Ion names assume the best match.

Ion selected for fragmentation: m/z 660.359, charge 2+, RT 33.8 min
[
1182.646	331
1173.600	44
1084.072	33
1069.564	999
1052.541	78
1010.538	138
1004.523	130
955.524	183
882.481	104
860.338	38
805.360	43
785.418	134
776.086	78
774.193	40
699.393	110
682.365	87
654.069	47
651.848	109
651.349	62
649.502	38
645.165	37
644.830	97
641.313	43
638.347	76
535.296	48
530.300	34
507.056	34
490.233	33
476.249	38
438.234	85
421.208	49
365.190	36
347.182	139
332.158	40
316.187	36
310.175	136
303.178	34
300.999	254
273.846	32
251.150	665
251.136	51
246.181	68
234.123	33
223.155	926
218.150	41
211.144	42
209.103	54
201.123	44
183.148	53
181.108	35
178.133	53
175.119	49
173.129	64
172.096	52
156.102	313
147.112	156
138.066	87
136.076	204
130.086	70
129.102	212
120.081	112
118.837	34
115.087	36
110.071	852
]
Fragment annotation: imm. H = 110.071; imm. F = 120.081; y1-H2O = 129.102; y1-NH3 = 130.086; imm. Y = 136.076; y1 = 147.112; a2 = 223.155; b2 = 251.150; y2 = 310.175; b3-H2O = 347.182; b3 = 365.190; y3-NH3 = 421.208; y3 = 438.234; internal FK[Lactyl]Q = 476.249; b5 = 535.296; y4 = 638.347; precursor-H2O 2+ = 651.349; precursor-NH3 2+ = 651.848; b6 = 682.365; y5 = 785.418; b7 = 882.481; y7 = 955.524; b8 = 1010.538; y8-NH3 = 1052.541; y8 = 1069.564; b9 = 1173.600; y9 = 1182.646
What it could be: {"HINGLFK[Lactyl]QYK": "highly likely"}
Chemical formula: C62H94N16O16 | Calculated mass: 1318.7034 Da | Order not fixed by the main ion series: G4-L5

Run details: Derived from Frankliniella sp. BIOUG14947-G11. Survey of lysine lactylation across the proteome of the western flower thrips, a vector of plant viruses. Whole thrips proteins were digested and lactylated peptides were enriched with an anti-lactyllysine antibody; there are no experimental groups. Conditions of this sample: material: whole insect; extract: anti-lactyllysine immunoaffinity enrichment. Digestion of the proteins employed trypsin. Data were collected with HCD fragmentation on Q Exactive HF.